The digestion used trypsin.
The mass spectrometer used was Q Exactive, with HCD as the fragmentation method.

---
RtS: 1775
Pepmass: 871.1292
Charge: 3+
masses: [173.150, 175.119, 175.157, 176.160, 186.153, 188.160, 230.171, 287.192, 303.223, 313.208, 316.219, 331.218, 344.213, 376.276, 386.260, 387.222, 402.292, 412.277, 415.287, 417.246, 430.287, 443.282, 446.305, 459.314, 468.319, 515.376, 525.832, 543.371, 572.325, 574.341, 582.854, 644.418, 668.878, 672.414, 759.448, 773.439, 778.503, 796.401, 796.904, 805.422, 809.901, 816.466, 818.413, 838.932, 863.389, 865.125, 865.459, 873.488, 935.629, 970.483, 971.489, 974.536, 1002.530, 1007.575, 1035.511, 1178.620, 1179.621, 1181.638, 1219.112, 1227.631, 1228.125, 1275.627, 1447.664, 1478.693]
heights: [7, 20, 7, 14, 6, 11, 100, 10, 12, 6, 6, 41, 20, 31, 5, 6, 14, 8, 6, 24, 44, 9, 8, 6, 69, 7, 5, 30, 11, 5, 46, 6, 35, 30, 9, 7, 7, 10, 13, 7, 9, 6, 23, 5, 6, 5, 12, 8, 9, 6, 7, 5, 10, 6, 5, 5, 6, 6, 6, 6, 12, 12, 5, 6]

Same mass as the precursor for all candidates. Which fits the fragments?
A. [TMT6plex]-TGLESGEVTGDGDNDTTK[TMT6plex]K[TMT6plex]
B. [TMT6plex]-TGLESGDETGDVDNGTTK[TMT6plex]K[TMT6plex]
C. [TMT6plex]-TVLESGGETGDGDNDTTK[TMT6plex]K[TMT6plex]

C, which is [TMT6plex]-TVLESGGETGDGDNDTTK[TMT6plex]K[TMT6plex]. Matching the b and y ions to the spectrum gives 11 for A, 4 for B and 18 for C.

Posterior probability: 0.99
Matched peaks: tag ion (230.17) | a_1 (303.22) | b_1 (331.22) | y_1 (376.28) | a_2 (402.29) | b_2-H2O (412.28) | b_2 (430.29) | y_4-H2O^2 (459.31) | y_4^2 (468.32) | a_3 (515.38) | y_5^2 (525.83) | b_3 (543.37) | y_6-NH3^2 (574.34) | y_6^2 (582.85) | a_4 (644.42) | y_8^2 (668.88) | b_4 (672.41) | b_5 (759.45) | y_11^2 (805.42) | b_6 (816.47) | p-H2O^3 (865.13) | p-NH3^3 (865.46) | b_7 (873.49) | y_4 (935.63) | y_15^2 (970.48) | a_8 (974.54) | b_8 (1002.53) | b_11 (1275.63) | b_13 (1447.66)